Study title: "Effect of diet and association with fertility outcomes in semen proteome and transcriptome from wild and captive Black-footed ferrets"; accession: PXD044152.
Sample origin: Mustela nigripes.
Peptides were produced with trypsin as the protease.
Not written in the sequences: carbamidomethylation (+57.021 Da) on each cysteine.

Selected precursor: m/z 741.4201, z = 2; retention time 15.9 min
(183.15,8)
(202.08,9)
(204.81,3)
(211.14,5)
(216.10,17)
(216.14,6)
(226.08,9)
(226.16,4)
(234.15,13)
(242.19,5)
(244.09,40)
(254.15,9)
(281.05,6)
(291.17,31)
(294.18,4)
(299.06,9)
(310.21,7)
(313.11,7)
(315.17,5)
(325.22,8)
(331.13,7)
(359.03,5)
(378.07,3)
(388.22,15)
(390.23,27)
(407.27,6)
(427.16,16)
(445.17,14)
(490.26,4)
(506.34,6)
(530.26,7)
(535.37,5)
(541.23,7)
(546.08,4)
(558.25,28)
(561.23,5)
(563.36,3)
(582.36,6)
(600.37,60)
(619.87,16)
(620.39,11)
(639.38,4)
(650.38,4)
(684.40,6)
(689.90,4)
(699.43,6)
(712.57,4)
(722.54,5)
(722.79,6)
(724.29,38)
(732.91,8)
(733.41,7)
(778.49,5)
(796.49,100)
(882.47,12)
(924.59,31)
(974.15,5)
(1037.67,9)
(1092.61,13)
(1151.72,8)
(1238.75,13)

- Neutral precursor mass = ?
  Neutral mass: 1480.826 Da; formula: (m/z − 1.00728) × 2.

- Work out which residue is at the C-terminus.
  Lysine, K.

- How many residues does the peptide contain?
  14 residues long.

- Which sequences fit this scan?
  NESNLKPVPIVGSK
Assignment confidence: 99%

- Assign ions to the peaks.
  183.15 (int(PI-CO)), 202.08 (int(SN)), 211.14 (int(PI)), 216.10 (a2), 216.14 (y2-H2O), 226.08 (b2-H2O), 226.16 (int(KP)), 234.15 (y2), 242.19 (int(LK)), 244.09 (b2), 291.17 (y3), 294.18 (int(PVP)), 310.21 (int(VPI)), 313.11 (b3-H2O), 315.17 (int(SNL)), 325.22 (int(KPV)), 331.13 (b3), 390.23 (y4), 407.27 (int(PVPI)), 427.16 (b4-H2O), 445.17 (b4), 490.26 (b9²⁺), 530.26 (a5), 541.23 (b5-NH3), 558.25 (b5), 582.36 (y6-H2O), 600.37 (y6), 619.87 (y12²⁺), 684.40 (y13²⁺), 699.43 (y7), 796.49 (y8), 882.47 (b8), 924.59 (y9), 1037.67 (y10), 1092.61 (b10), 1151.72 (y11), 1238.75 (y12)

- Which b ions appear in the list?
  b2, b3, b4, b5, b8, b9 and b10.

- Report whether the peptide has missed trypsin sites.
  Count: 0.

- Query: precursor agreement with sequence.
  Calc. m/z 741.4197, error +0.5 ppm.